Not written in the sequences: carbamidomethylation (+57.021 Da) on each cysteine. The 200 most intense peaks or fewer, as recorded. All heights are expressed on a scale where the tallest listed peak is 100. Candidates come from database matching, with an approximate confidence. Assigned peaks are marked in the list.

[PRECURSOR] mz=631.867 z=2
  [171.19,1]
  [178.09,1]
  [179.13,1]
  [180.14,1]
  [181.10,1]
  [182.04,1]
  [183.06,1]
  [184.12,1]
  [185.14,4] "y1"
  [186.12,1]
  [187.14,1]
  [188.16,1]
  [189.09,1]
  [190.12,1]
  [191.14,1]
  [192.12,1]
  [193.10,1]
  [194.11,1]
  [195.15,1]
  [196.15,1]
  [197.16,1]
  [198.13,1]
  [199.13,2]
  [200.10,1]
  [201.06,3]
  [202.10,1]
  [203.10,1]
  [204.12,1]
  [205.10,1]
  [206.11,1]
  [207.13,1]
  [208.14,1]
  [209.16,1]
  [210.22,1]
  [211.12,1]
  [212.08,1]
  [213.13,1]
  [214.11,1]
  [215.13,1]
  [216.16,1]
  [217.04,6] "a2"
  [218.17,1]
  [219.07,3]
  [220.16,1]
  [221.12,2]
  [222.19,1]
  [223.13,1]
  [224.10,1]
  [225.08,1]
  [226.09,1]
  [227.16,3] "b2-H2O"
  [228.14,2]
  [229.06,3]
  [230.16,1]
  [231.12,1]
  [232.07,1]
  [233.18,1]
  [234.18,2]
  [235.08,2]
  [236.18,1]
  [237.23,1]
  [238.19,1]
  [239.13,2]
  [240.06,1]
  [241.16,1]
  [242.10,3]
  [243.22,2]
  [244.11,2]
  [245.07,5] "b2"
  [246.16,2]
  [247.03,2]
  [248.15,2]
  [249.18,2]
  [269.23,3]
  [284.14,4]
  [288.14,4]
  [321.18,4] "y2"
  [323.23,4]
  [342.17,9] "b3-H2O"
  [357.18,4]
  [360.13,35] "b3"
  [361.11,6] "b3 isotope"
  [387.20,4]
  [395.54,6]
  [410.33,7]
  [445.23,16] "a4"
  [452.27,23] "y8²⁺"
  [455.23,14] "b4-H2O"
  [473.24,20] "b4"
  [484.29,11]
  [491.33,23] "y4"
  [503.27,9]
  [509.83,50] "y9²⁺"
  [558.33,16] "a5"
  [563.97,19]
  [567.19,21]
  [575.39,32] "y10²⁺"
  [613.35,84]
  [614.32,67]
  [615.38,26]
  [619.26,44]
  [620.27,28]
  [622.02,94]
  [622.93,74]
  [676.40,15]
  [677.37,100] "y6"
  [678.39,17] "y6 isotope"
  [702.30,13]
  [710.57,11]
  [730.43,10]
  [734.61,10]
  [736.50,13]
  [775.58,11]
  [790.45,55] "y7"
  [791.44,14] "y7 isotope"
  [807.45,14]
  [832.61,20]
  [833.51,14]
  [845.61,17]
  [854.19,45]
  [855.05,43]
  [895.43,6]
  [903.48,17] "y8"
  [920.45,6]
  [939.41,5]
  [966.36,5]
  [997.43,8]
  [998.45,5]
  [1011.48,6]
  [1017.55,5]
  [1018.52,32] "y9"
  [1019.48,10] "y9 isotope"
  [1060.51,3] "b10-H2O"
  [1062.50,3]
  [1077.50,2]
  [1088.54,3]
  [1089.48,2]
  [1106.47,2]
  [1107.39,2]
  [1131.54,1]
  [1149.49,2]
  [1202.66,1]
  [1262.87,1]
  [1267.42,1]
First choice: LMDLLGEGLK[Label:13C(6)15N(2)]R[Label:13C(6)15N(4)] - 0.99
PTMs: a heavy SILAC label on K10 and a heavy SILAC label on R11 | Chemical formula: C42[13C]12H97N9[15N]6O16S | Share of listed intensity explained: 37% | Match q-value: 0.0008 | Protein: Arginine--tRNA ligase, cytoplasmic (RARS1, P54136) | Taxon: Homo sapiens | Observed mass: 1261.719 Da | Order taken from the database: G6-E7, G8-L9

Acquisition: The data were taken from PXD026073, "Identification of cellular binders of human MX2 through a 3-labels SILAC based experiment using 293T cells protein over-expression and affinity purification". The origin of the sample is Homo sapiens. Sample details: strain: 293T; material: cell lysate; extract: streptavidin affinity purification. Peptides were produced with trypsin as the protease. The measurements were made on LTQ Orbitrap Velos. The fragment scans are low resolution (about ±0.5 m/z).